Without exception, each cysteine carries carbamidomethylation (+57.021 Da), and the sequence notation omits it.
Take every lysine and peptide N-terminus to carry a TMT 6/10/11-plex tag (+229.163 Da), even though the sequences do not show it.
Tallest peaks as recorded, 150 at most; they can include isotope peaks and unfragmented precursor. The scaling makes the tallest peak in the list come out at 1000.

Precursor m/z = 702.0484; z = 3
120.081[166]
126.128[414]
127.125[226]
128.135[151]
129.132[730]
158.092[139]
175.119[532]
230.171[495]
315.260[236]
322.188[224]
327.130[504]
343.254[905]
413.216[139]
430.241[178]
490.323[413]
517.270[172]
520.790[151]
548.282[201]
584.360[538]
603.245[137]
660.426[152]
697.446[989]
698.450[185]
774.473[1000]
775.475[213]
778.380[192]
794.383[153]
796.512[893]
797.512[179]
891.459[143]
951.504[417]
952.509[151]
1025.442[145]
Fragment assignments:
120.081,immonium F
126.128,reporter ion
127.125,reporter ion
128.135,reporter ion
129.132,reporter ion
158.092,y1-17
175.119,y1
230.171,cleaved tag
315.260,a1
322.188,y2
327.130,int. PND
343.254,b1
490.323,b2
548.282,y4
660.426,b4
774.473,b5
775.475,b5 isotope
778.380,y6
891.459,y7
Match: LFIGNLPNDITEPEFR (0.90)
Modified residues: only the fixed ones
Chemical formula: C94[13C]4H151N22[15N]O28
Calculated monoisotopic mass: 2103.1203 Da
Precursor error: +1.4 ppm
Intensity explained: 61%
Neutral mass: 2103.123 Da
Residues whose order the peaks leave open: I3-G4, L6-D9, T11-E12, P13-E14

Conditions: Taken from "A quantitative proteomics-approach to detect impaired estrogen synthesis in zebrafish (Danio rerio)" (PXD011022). Organism(s): Danio rerio. The sample: material: testis; time: 21 days exposure. Peptides were produced with trypsin as the protease. Source instrument: Q Exactive.